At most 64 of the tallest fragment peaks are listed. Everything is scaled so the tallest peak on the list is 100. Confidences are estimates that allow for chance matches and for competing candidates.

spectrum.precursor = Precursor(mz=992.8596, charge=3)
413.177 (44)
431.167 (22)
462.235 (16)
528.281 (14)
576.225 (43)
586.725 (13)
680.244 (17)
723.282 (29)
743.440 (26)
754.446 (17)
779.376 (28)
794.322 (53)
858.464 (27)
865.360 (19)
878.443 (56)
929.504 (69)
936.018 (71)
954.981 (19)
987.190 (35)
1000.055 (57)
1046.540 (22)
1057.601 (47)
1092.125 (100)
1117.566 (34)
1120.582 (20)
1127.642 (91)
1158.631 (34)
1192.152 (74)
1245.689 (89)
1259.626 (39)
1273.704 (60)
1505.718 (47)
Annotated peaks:
* 743.440 = y8+
* 858.464 = y9+
* 929.504 = y10+
* 1057.601 = y11+
* 1158.631 = y12+
* 1245.689 = y13+
* 936.018 = y19++
* 1000.055 = y20++
* 1092.125 = y22++
* 1127.642 = y23++
* 1192.152 = y24++
* 1273.704 = y25++
* 723.282 = b6+
* 794.322 = b7+
* 865.360 = b8+
* 1505.718 = b14+
* 1117.566 = b21++
* 1259.626 = b24++
* 576.225 = b5-H2O+
* 987.190 = precursor-NH3+++
Peptide: (ac)-ATESYEAAIKGLNDLLSTKADLGNVAAAK - secure
Elemental formula: C129H214N34O46
Mass error: +4.0 ppm
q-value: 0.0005

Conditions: This one is from Arabidopsis thaliana. The peptides result from digestion with trypsin. Spectra were acquired on Q Exactive.